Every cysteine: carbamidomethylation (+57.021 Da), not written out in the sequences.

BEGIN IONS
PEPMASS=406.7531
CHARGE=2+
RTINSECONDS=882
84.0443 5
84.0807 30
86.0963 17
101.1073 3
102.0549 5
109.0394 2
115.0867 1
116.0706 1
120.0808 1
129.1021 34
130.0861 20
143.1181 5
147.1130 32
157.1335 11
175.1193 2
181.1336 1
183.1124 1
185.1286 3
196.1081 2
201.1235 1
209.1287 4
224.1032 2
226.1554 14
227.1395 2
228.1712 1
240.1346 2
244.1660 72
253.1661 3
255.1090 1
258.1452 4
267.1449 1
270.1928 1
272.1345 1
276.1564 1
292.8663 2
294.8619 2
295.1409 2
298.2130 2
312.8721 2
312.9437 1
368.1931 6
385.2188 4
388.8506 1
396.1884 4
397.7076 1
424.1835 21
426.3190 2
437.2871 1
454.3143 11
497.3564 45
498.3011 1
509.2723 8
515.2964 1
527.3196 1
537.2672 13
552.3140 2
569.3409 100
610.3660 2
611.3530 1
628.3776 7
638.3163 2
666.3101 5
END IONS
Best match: AILRDPK, confident, 99%
Modified residues: none | Chemical formula: C36H65N11O10 | Mass error: +0.1 ppm | Order not shown by the fragments: A1-I2
Peak annotations:
immonium K-NH3 84.08
immonium L/I 86.10
immonium K 101.11
y1-H2O 129.10
y1-NH3 130.09
y1 147.11
a2 157.13
b2 185.13
y2-H2O 226.16
y2-NH3 227.14
y2 244.17
internal LR 270.19
internal RD 272.13
b3 298.21
internal LRD 385.22
a4 426.32
b4-NH3 437.29
b4 454.31
internal ILRD 498.30
y4 515.30
b5-NH3 552.31
b5 569.34
y5-H2O 610.37
y5-NH3 611.35
y5 628.38

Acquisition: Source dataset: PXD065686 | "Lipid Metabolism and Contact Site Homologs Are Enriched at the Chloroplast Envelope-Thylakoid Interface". In terms of species, the sample is from Lathyrus oleraceus. The sample: material: chloroplast membrane fraction; extract: sucrose gradient membrane fraction, in-gel tryptic digest. The proteins were cleaved with trypsin. Instrument used: Orbitrap Eclipse.